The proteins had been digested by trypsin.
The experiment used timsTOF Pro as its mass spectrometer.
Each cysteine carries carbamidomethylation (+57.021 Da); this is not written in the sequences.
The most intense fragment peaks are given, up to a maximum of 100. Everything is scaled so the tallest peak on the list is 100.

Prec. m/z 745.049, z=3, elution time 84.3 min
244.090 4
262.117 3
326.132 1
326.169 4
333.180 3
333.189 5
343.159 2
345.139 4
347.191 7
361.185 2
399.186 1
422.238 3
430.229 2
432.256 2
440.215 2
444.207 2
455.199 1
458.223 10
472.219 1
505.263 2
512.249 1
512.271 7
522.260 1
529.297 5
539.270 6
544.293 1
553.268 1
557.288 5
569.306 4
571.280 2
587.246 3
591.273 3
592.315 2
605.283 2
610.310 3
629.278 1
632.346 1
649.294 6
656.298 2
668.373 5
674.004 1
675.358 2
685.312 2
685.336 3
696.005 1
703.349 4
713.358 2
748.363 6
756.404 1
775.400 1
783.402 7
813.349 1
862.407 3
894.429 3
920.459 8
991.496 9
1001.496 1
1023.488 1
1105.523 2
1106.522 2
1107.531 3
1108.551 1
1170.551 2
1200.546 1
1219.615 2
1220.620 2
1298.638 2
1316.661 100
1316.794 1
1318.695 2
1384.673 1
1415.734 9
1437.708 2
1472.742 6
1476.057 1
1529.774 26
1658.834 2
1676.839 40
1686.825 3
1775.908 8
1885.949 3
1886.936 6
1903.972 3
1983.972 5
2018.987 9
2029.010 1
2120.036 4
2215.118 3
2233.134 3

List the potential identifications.
LTDQVFGGVPLDAHDVFQFK, 99%

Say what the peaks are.
ion	m/z
y11	1316.661
y15	1676.839
y14	1529.774
b4	458.223
y8	991.496
y12	1415.734
y18	2018.987
y7	920.459
y16	1775.908
y6	783.402
int PLDAHD	649.294
y13	1472.742
y17-NH3	1886.936
y5	668.373
b5	557.288
a5	529.297
int PLD	326.169
int DQ	244.090
y4	569.306
int TDQ	345.139
y19	2120.036
y10^2+	610.310
precursor	2233.134
y17	1903.972
y3	422.238
y17-H2O	1885.949
int FGG	262.117
int TDQV	444.207
y11-H2O	1298.638
int DQV	343.159
y10 isotope	1220.620
y9	1106.522
b4-H2O	440.215
y15-H2O	1658.834
a4	430.229
y10	1219.615
int VFGG	361.185

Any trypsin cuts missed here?
No missed sites.

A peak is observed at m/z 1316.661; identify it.
For m/z 1316.661, the assignment is y11: the last 11 residues (PLDAHDVFQFK), charge 1+.

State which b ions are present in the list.
b4 and b5.